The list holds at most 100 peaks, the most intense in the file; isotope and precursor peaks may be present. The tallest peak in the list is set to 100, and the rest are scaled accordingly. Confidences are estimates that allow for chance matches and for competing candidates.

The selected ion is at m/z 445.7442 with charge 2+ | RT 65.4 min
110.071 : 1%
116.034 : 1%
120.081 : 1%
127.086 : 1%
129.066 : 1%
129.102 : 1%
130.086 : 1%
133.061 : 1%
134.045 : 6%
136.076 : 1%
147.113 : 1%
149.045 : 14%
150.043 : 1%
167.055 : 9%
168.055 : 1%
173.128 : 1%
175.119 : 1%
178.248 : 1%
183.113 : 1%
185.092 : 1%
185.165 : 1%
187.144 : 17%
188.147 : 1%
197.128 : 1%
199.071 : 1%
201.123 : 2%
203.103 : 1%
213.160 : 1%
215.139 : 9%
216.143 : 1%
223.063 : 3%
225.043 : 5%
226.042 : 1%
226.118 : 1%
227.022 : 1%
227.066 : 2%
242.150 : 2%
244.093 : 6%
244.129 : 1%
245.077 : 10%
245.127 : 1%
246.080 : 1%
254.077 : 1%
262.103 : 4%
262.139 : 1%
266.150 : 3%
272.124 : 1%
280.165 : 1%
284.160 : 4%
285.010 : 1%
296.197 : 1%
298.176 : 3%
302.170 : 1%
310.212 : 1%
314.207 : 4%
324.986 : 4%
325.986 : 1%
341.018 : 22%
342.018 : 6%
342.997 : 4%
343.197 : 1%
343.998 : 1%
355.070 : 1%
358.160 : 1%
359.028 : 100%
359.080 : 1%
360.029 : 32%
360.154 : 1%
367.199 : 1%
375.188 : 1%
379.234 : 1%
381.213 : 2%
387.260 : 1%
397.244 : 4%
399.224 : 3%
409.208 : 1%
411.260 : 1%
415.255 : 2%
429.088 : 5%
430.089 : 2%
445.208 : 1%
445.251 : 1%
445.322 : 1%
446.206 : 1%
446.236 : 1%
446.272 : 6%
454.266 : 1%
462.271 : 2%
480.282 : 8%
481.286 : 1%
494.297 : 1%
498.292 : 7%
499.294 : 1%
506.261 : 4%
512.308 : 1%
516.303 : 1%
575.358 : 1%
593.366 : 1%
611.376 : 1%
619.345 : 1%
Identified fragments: 134.05 y(1) +D, 262.10 y(2) +Q, 375.19 y(3) +L, 215.14 b(2) +TI, 314.21 b(3) +V, 415.26 b(4) +T, 516.30 b(5) +T, 116.03 y(1)-H2O, 244.09 y(2)-H2O, 245.08 y(2)-NH3, 358.16 y(3)-NH3, 197.13 b(2)-H2O, 296.20 b(3)-H2O, 397.24 b(4)-H2O, 498.29 b(5)-H2O, 611.38 b(6)-H2O, 187.14 a(2), 387.26 a(4), 284.16 internal-VTT-H2O, 302.17 internal-VTT, 343.20 internal-TLQ, 188.15 a(2) M+1, 216.14 b(2) M+1, 246.08 y(2)-NH3 M+1, 499.29 b(5)-H2O M+1
Interpretation: TIVTTLQD
Est. probability: 99%
Elemental formula: C38H67N9O15; Monoisotopic mass: 889.4757 Da; Error: -2.0 ppm; Bond coverage: 6 of 7; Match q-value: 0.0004; Observed mass: 889.474 Da; Cleavage: one end was not made by the enzyme; Residues the ladder does not order: T1-I2

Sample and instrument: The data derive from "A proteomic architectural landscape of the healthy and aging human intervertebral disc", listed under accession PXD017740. Species of origin: Homo sapiens. Experimental condition: material: intervertebral disc; extract: 4M guanidine hydrochloride extract, tryptic peptides; fraction: high pH reversed-phase fraction 2. The digest was prepared with trypsin. MS/MS on Orbitrap Fusion Lumos, fragmentation by HCD.